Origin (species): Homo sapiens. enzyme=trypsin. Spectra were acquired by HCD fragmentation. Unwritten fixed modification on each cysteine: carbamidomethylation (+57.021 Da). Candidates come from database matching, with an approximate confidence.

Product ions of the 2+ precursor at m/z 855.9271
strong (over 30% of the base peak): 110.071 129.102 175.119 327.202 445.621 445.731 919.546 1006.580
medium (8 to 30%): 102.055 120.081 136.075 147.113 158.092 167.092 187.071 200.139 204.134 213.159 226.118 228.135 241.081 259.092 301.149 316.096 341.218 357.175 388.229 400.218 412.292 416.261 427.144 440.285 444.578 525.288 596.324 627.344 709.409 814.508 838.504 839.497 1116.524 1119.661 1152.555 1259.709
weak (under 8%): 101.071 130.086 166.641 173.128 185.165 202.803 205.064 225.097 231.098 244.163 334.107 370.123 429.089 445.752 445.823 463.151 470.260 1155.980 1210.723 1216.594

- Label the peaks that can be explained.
  175.12 = y1 +R, 388.23 = y4 +GGV, 525.29 = y5 +H, 596.32 = y6 +A, 709.41 = y7 +L, 919.55 = y9 +PI, 1006.58 = y10 +S, 1119.66 = y11 +L, 259.09 = b2 +EE, 158.09 = y1-17, 241.08 = b2-18, 370.12 = b3-18, 427.14 = b4-18, 102.06 = a1, 231.10 = a2, 187.07 = internal EG, 205.06 = internal GM[+15.9949], 316.10 = internal EGM[+15.9949]-18, 334.11 = internal EGM[+15.9949], 463.15 = internal EEGM[+15.9949], 110.07 = immonium H

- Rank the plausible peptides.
  EEEGM[+15.9949]LSPILAHGGVR 0.99

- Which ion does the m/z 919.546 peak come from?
  m/z 919.546 is y9: the last 9 residues (PILAHGGVR), charge 1+.